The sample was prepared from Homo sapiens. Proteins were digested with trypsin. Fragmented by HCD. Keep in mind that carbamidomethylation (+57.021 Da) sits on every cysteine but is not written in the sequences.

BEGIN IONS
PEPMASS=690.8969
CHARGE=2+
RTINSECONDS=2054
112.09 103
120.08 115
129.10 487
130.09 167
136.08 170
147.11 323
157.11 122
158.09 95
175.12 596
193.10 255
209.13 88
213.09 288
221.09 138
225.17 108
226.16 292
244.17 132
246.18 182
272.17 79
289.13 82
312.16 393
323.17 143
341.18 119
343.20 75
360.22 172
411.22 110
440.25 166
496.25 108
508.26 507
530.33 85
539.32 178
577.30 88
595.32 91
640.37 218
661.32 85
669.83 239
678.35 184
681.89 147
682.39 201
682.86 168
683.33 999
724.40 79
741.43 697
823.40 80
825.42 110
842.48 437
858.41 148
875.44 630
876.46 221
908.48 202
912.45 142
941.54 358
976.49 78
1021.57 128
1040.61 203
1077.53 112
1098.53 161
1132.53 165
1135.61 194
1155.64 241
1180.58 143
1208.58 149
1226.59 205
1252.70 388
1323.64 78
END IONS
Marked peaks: 147.11: y1; 246.18: y2; 360.22: y3; 530.33: y5; 741.43: y7; 842.48: y8; 941.54: y9; 1040.61: y10; 1155.64: y11; 1252.70: y12; 226.16: b2; 341.18: b3; 440.25: b4; 539.32: b5; 640.37: b6; 908.48: b9; 1021.57: b10; 1135.61: b11; 129.10: y1-H2O; 130.09: y1-NH3; 343.20: y3-NH3; 724.40: y7-NH3; 209.13: b2-NH3; 323.17: b3-H2O; 681.89: p-H2O²⁺; 682.39: p-NH3²⁺; 213.09: internal PD; 312.16: internal PDV; 411.22: internal PDVV; 496.25: internal PNGLN; 595.32: internal PNGLNV
Ranked matches: {"KPDVVTPNGLNVK": 0.99}
Mods: none; Monoisotopic mass: 1379.7773 Da; Mass error: +1.4 ppm; Bonds covered: 11 of 12; Source protein: Glycogen [starch] synthase, liver (GYS2, P54840); Position in protein: 273-285; Measured neutral mass: 1379.779 Da
Likely interfering peptide: RQFQSLDTTMR/2 at m/z 691.85, with 175.12: y1; 508.26: y4; 823.40: y7; 875.44: b7; 976.49: b8; 1077.53: b9; 1098.53: y9; 1208.58: b10; 1226.59: y10